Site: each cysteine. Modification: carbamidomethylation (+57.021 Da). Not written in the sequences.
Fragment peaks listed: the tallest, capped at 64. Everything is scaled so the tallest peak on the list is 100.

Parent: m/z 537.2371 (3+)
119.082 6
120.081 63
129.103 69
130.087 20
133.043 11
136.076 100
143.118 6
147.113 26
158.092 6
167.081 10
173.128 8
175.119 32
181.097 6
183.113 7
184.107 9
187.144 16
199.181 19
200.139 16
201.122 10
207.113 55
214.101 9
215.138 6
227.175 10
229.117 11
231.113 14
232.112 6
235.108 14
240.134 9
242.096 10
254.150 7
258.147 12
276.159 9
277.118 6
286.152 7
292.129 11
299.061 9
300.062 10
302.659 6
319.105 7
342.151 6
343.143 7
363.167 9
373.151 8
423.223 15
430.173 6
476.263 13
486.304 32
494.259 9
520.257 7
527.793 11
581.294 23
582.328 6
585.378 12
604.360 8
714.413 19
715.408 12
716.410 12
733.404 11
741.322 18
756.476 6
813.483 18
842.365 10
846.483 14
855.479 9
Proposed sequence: AYQFNGSTCSAFEK (99%)
Modified residues: only the fixed ones
Calculated monoisotopic mass: 1608.6879 Da
Error: +1.0 ppm
Matched intensity: 49%
Bonds covered: 9 of 13
Precursor neutral mass: 1608.689 Da
Order not fixed by the main ion series: A1-Y2, F4-S7
Ion assignments: F immonium (120.08), y1-18 (129.10), y1-17 (130.09), C(cam) immonium (133.04), Y immonium (136.08), y1 (147.11), a2 (207.11), b2 (235.11), y2-18 (258.15), y2 (276.16), int. CSA (319.11), b3 (363.17), y3 (423.22), y4 (494.26), y5 (581.29), y6 (741.32), y7 (842.37)

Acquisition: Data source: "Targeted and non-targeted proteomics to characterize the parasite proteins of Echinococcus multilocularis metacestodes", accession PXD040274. Sample species: Echinococcus multilocularis. Recorded for this sample: material: metacestode vesicle tissue; method: nanoLC C18, Q Exactive, data-dependent label-free. Digestion enzyme: trypsin. Ions fragmented via HCD.